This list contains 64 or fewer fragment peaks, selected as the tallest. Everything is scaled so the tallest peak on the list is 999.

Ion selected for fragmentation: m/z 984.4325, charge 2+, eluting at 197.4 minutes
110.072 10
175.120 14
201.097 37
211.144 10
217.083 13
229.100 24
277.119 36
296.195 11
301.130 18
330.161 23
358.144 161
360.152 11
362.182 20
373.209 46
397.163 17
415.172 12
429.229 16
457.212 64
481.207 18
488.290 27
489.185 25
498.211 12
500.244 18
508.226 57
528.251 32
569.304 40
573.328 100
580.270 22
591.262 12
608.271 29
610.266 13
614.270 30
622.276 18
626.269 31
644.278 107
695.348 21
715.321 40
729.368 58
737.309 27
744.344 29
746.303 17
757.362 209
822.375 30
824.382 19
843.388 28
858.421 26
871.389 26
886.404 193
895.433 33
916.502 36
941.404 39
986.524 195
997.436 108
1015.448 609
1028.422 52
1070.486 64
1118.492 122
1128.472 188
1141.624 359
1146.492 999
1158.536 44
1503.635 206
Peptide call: HYNTQIEEMPMEVAEF
Probability correct: 99%
Explained intensity: 68% | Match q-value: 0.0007 | From protein: RNA helicase (BN1205_001330, A0A0F7VFL4) | Position in protein: 396-411 | Measured neutral mass: 1966.850 Da | Peptide ends: one end was not made by the enzyme
Peak labels: b9 (1146.492); b8 (1015.448); b6 (757.362); b12 (1503.635); b7 (886.404); b9-H2O (1128.472); internal EMP (358.144); a9 (1118.492); b8-H2O (997.436); b5 (644.278); internal PMEV (457.212); a6 (729.368); b8^2+ (508.226); y2-H2O (277.119); internal PMEVA (528.251); b5-H2O (626.269); y7 (822.375); internal EMPM (489.185); internal MP (229.100); b2 (301.130); b10^2+ (622.276); b3-H2O (397.163); b3 (415.172); b4-H2O (498.211); imm H (110.072)

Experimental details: Species in the dataset: Homo sapiens and Toxoplasma gondii RH. The sample: strain: RH AP2XII-1 mAID / AP2XI-2 mAID; material: infected human foreskin fibroblast cells; genotype: AP2XII-1 and AP2XI-2 conditional double knockdown (auxin-inducible degron); treatment: indole-3-acetic acid (AP2 depletion); time: 48 h; medium: DMEM with 10% fetal bovine serum. The protease here was trypsin. Acquisition was done on Q Exactive HF.